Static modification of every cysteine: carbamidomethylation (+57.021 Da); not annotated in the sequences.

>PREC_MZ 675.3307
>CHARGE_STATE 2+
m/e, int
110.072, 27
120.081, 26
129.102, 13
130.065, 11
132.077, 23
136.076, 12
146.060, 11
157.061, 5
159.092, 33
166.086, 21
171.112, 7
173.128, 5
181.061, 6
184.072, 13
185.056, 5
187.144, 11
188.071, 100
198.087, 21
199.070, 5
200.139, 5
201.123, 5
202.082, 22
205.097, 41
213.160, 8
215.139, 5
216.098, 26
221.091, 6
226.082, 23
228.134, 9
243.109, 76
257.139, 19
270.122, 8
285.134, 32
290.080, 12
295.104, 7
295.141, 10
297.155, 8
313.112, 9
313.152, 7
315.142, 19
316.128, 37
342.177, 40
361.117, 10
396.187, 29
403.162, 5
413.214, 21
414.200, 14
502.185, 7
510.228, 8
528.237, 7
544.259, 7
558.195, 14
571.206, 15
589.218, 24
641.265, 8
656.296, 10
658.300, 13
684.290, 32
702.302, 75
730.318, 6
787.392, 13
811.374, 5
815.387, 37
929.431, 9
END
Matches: {"NQVAMNPTNTIF": "99%"}
Modified residues: none; Formula: C58H92N16O19S; Theoretical neutral mass: 1348.6445 Da; Neutral mass: 1348.647 Da; Peptide ends: one end was not made by the enzyme; Residues the ladder does not order: N1-Q2, P7-I11
Peaks accounted for: y(1) at 166.086, b(2) at 243.109, b(3) at 342.177, b(4) at 413.214, b(5) at 544.259, b(6) at 658.300, b(2)-NH3 at 226.082, b(4)-NH3 at 396.187, b(6)-NH3 at 641.265, internal NPT-H2O at 295.141, internal NPT at 313.152, internal PTNT at 414.200, F immonium at 120.081

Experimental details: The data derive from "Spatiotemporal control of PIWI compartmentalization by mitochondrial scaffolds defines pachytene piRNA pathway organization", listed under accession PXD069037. The biological source of the sample is Mus musculus. Conditions of this sample: material: testis; genotype: wild type; time: adult; extract: immunoprecipitate. The protein sample was treated with trypsin for digestion. The instrument used was Q Exactive. Peaks come from MaxQuant's processed lists, in which most multiply charged fragments are given as 1+.